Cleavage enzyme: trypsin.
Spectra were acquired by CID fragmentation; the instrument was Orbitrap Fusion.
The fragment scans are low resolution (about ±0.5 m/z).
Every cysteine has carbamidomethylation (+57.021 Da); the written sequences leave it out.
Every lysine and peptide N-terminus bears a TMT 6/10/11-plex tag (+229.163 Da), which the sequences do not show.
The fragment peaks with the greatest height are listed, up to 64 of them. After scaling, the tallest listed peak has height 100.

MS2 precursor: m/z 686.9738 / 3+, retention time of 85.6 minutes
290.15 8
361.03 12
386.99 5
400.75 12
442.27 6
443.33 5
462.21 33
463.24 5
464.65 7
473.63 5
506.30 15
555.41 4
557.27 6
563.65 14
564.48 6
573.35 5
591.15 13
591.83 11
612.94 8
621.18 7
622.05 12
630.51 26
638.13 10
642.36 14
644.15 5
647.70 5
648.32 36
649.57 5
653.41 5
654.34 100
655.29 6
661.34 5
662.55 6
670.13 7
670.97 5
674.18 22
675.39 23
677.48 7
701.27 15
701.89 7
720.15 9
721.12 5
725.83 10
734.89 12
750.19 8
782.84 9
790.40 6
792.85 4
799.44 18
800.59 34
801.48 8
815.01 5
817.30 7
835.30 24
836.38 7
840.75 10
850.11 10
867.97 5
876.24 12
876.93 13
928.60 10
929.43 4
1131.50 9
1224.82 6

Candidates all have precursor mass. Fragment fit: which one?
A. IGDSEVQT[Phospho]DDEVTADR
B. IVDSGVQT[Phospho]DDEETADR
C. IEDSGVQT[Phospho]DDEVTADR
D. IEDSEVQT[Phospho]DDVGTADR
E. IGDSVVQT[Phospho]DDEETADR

B, IVDSGVQT[Phospho]DDEETADR. In terms of matched b and y ions, the counts are 4 for A, 15 for B, 4 for C, 4 for D and 13 for E.

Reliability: confident, 99%
Fragment ions: y2 at 290.15; y3 at 361.03; b6(2+) at 400.75; b2 at 442.27; y4 at 462.21; y4+i at 463.24; b8-98(2+) at 506.30; b8(2+) at 555.41; b3 at 557.27; b9-98(2+) at 563.65; y5 at 591.15; b9(2+) at 612.94; y10(2+) or y11-98(2+) at 630.51; b4 at 644.15; precursor-98(3+) at 654.34; b10-18(2+) at 661.34; b5 at 701.27; y6 at 720.15; y6+i at 721.12; b11-18(2+) at 725.83; b11(2+) at 734.89; b12-98(2+) at 750.19; b12-18(2+) at 790.40; b12(2+) at 799.44; y7-18 at 817.30; y7 at 835.30; b13-18(2+) at 840.75; b14-18(2+) at 876.24; b7 at 928.60; b7+i at 929.43; y9 at 1131.50